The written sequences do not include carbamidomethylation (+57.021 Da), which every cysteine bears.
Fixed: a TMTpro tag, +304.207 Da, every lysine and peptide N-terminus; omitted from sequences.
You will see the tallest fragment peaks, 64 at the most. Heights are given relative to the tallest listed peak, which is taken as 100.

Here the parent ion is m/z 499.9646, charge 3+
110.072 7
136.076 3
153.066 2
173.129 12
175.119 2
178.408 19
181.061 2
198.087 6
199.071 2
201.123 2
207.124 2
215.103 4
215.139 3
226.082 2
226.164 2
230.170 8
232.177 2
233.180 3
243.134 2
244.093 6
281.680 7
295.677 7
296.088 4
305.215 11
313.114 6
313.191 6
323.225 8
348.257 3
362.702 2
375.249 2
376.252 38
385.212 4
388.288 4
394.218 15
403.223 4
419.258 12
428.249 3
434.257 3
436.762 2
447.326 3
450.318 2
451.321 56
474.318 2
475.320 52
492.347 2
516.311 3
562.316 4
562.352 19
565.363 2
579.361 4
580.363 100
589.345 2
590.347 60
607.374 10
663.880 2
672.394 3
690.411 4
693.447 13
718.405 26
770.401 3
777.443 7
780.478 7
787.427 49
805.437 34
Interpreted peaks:
173.129 internal SI-CO
201.123 internal SI
215.103 internal VD
215.139 internal IE-CO
226.164 y1 2+
243.134 internal IE
244.093 internal DQ
281.680 y2-H2O 2+
305.215 tag ion
348.257 a1
376.252 b1
447.326 a2
451.321 y1
475.320 b2
562.352 a3
580.363 y2
590.347 b3
690.411 a4
693.447 y3
718.405 b4
777.443 a5
780.478 y4
787.427 b5-H2O
805.437 b5
Peptide candidates: {"AVDQSIEK": "99%"}
Modified residues: only the fixed ones | Molecular formula: C53[13C]14H114N12[15N]4O21 | Precursor mass error: +1.6 ppm | Cleavages seen: 7 of 7 | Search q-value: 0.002 | Protein: Lysosome membrane protein 2 (SCARB2, Q14108) | Organism: Homo sapiens | Precursor neutral mass: 1496.872 Da

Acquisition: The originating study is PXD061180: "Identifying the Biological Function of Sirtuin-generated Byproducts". The sample comes from Homo sapiens. Sample details: strain: HCT116; material: cell lysate; extract: soluble fraction after 48-58 °C heat gradient; multiplexed treatments: water control, O-acetyl-ADP-ribose, ADP-ribose, nicotinamide, NAD, AMP (1 mM each). The digest was prepared with trypsin. The fragmentation method was HCD, and the measurements were made on Orbitrap Fusion Lumos.